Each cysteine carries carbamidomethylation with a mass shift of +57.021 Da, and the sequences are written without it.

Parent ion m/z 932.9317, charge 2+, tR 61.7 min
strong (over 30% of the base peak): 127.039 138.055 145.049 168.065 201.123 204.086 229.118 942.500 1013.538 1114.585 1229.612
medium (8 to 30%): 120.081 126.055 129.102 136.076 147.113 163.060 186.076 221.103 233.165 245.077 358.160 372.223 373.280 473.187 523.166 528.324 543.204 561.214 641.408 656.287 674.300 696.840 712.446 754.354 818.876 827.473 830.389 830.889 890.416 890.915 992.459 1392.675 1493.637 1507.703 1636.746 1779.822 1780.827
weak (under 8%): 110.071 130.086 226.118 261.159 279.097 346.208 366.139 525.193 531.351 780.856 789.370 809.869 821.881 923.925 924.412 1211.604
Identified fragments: 129.10 [y1-H2O] | 130.09 [y1-NH3] | 136.08 [imm Y] | 147.11 [y1] | 201.12 [a2] | 226.12 [internal PQ] | 229.12 [b2] | 245.08 [internal ED] | 279.10 [internal DY] | 358.16 [b3] | 372.22 [y3] | 473.19 [b4] | 523.17 [internal EDYD] | 528.32 [y4] | 641.41 [y5] | 696.84 [y12++] | 712.45 [y6] | 754.35 [y13++] | 809.87 [y14-H2O++] | 818.88 [y14++] | 827.47 [y7] | 923.93 [parent-H2O++] | 924.41 [parent-NH3++] | 942.50 [y8] | 1013.54 [y9] | 1114.59 [y10] | 1211.60 [y11-H2O] | 1229.61 [y11] | 1392.68 [y12] | 1493.64 [b13] | 1507.70 [y13] | 1636.75 [y14]
Leading candidate: DIEDYDTADDALRPQK
How sure: 99%
Runners-up: n/a
PTMs: none
Formula: C78H121N21O32
Monoisotopic mass: 1863.8487 Da
Explained intensity: 56%
Backbone bonds with an ion: 13 of 15
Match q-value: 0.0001
Precursor neutral mass: 1863.849 Da
Order taken from the database: D1-I2, P14-Q15

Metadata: The specimen is from Bos taurus. Rod outer segments in LiP buffer, calmodulin titration, 5 min proteinase K or water, boiled, deoxycholate, TCEP/iodoacetamide, trypsin/Lys-C, C18 cleanup; Easy-nLC 1200 C18 120 min gradient, Orbitrap Exploris 480, 41-window DIA; pooled DDA for library. Recorded for this sample: material: rod outer segment membranes. The proteins underwent trypsin digestion. Fragment spectra were generated by HCD and measured on Orbitrap Exploris 480.